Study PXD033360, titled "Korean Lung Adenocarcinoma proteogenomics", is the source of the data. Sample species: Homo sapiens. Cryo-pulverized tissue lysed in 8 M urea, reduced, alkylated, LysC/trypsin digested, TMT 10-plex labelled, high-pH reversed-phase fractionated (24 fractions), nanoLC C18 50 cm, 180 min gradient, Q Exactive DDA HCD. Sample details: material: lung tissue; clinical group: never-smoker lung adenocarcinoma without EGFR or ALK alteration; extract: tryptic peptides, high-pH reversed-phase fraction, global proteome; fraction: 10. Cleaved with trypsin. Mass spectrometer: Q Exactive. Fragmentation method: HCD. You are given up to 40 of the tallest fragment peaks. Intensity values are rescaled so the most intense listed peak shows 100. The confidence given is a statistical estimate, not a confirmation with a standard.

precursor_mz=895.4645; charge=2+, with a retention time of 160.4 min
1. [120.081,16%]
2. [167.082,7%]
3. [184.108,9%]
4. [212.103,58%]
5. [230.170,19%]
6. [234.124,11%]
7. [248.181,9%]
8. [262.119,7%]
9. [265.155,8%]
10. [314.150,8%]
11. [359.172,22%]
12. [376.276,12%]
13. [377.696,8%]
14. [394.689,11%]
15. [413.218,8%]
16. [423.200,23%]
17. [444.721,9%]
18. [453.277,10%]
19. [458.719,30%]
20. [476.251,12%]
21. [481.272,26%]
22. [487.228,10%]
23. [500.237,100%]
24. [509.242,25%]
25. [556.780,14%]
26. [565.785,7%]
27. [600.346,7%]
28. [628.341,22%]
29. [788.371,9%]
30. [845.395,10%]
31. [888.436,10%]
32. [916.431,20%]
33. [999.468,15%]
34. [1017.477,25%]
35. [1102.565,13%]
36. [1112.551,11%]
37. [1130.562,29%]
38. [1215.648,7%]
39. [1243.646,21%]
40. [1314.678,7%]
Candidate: (+229.16)-GGHFC(+57.02)GATLIAPNFV
Match confidence: 99%
PTMs: a TMT 6/10/11-plex tag on the N-terminus and carbamidomethylation on C5
Formula: C79[13C]4H125N20[15N]O21S
Theoretical neutral mass: 1788.9184 Da
Precursor mass error: -2.2 ppm
Intensity explained: 85%
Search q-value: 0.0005
Protein: Neutrophil elastase (ELANE, P08246)
Position in protein: 51-65
Organism: Homo sapiens
Cleavage: one end was not made by the enzyme
Ions assigned:
| m/z | ion |
|---|---|
| 120.081 | F immonium |
| 184.108 | int PN-CO |
| 212.103 | int PN |
| 230.170 | intact tag |
| 234.124 | int NF-CO |
| 262.119 | int NF |
| 265.155 | y2 |
| 359.172 | int PNF |
| 453.277 | a3 |
| 458.719 | b7++ |
| 476.251 | y4 |
| 481.272 | b3 |
| 500.237 | b8-H2O++ |
| 509.242 | b8++ |
| 556.780 | b9-H2O++ |
| 565.785 | b9++ |
| 600.346 | a4 |
| 628.341 | b4 |
| 788.371 | b5 |
| 845.395 | b6 |
| 888.436 | a7 |
| 916.431 | b7 |
| 999.468 | b8-H2O |
| 1017.477 | b8 |
| 1102.565 | a9 |
| 1112.551 | b9-H2O |
| 1130.562 | b9 |
| 1215.648 | a10 |
| 1243.646 | b10 |
| 1314.678 | b11 |